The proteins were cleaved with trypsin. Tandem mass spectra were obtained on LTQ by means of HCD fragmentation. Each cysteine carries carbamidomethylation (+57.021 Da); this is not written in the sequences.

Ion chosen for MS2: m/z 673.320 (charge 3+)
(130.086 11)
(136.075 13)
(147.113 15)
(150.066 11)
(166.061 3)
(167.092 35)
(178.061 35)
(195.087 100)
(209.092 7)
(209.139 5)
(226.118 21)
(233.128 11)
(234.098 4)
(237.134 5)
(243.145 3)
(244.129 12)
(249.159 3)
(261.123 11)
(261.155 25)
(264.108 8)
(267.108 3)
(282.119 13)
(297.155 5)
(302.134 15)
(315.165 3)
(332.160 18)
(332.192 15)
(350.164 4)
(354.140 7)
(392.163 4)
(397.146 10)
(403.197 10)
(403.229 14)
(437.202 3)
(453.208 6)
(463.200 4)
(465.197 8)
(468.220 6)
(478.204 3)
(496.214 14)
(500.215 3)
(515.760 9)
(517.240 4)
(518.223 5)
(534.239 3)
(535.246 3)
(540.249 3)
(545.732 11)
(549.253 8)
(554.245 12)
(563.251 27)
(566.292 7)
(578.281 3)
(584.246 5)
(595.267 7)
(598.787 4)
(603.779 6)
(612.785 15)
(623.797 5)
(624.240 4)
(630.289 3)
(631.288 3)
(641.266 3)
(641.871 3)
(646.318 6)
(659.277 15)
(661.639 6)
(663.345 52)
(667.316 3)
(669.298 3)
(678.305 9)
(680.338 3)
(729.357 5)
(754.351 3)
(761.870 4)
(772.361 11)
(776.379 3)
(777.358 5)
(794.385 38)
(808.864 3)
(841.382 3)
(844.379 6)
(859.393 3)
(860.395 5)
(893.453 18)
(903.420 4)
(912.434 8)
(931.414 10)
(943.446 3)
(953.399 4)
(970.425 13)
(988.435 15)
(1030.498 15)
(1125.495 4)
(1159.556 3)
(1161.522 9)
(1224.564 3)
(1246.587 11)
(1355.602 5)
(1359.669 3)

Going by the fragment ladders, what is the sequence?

A neutral mass of 2016.938 Da follows from the precursor at m/z 673.320 with charge 3+.

y series from the C-terminal end, starting value H2O + H+ (19.018):
y1 147.113: +128.095 = K
y2 261.155: +114.042 = N
y3 332.192: +71.037 = A
y4 403.229: +71.037 = A
y5 566.292: +163.063 = Y
y6 663.345: +97.053 = P
y7 794.385: +131.040 = M
y8 893.453: +99.068 = V
y10 1159.556: +266.103 = a mass that would fit E + H
y11 1246.587: +87.031 = S
y12 1359.669: +113.082 = L/I
MH+ - last y ion: 658.28 = a gap, not read here

The b ladder begins at 1.007 (a proton) and is read from the N-terminus:
b2 195.087: +194.080 = a mass that would fit G + H
b3 282.119: +87.032 = S
b4 397.146: +115.027 = D
b5 496.214: +99.068 = V
b6 659.277: +163.063 = Y
b7 772.361: +113.084 = L/I
b8 859.393: +87.032 = S
b9 988.435: +129.042 = E
b10 1125.495: +137.060 = H
b11 1224.564: +99.069 = V
b12 1355.602: +131.038 = M

Putting the steps together: (194.080 Da)SDVYLSEHVMPYAANK. This is not a full sequence. Mass does not tell L from I, so L stands for either.

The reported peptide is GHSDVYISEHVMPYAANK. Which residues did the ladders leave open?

The gap of 194.080 is GH, calculated 194.080.
Its calculated mass is 2016.936 Da, and the precursor gives 2016.938.

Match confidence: very high
Fragment matches: 130.086: y1-NH3, 136.075: imm Y, 147.113: y1, 167.092: a2, 195.087: b2, 209.139: int HV-CO, 233.128: int PY-CO, 237.134: int HV, 243.145: y2-H2O, 244.129: y2-NH3, 261.123: int PY, 261.155: y2, 264.108: b3-H2O, 267.108: int EH, 282.119: b3, 302.134: int SDV, 315.165: y3-NH3, 332.160: int PYA, 332.192: y3, 354.140: int SEH, 392.163: int MPY, 397.146: b4, 403.197: int PYAA, 403.229: y4, 453.208: int SEHV, 463.200: int MPYA, 465.197: int SDVY, 468.220: a5, 478.204: b5-H2O, 496.214: b5, 515.760: y9^2, 517.240: int PYAAN, 554.245: b10-H2O^2, 563.251: b10^2, 566.292: y5, 603.779: b11-H2O^2, 612.785: b11^2, 623.797: y11^2, 641.266: b6-H2O, 646.318: y6-NH3, 659.277: b6, 663.345: y6, 667.316: parent-H2O^3, 669.298: b12-H2O^2, 678.305: b12^2, 680.338: y12^2, 754.351: b7-H2O, 761.870: y13^2, 772.361: b7, 777.358: y7-NH3, 794.385: y7, 841.382: b8-H2O, 859.393: b8, 893.453: y8, 903.420: y16-H2O^2, 912.434: y16^2, 970.425: b9-H2O, 988.435: b9, 1125.495: b10, 1159.556: y10, 1224.564: b11, 1246.587: y11, 1355.602: b12, 1359.669: y12